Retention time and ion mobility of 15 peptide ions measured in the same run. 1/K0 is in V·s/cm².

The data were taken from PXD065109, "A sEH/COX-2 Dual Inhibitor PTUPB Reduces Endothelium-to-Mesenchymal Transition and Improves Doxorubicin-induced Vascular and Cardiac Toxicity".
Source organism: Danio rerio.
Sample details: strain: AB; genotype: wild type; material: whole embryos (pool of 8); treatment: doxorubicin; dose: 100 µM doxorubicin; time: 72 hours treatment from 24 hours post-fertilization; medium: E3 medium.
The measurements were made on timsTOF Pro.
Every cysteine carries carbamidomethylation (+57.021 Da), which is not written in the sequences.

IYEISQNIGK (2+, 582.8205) RT 59.8 min; 1/K0 = 0.876
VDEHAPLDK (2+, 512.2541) RT 21.0 min; 1/K0 = 0.834
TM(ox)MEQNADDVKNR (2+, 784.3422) RT 19.0 min; 1/K0 = 0.998
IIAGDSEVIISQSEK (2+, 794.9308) RT 60.7 min; 1/K0 = 1.008
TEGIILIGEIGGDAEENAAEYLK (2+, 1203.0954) RT 67.5 min; 1/K0 = 1.291
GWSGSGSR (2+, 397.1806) RT 15.9 min; 1/K0 = 0.715
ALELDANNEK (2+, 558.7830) RT 26.6 min; 1/K0 = 0.858
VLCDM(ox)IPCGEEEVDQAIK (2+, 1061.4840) RT 60.4 min; 1/K0 = 1.142
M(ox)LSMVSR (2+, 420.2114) RT 25.4 min; 1/K0 = 0.753
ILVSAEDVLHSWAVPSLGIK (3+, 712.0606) RT 69.6 min; 1/K0 = 0.952
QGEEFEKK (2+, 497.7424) RT 16.6 min; 1/K0 = 0.779
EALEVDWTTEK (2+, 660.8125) RT 65.0 min; 1/K0 = 0.913
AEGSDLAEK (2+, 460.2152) RT 17.9 min; 1/K0 = 0.762
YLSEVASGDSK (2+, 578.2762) RT 24.1 min; 1/K0 = 0.851
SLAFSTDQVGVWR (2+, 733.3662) RT 67.4 min; 1/K0 = 0.945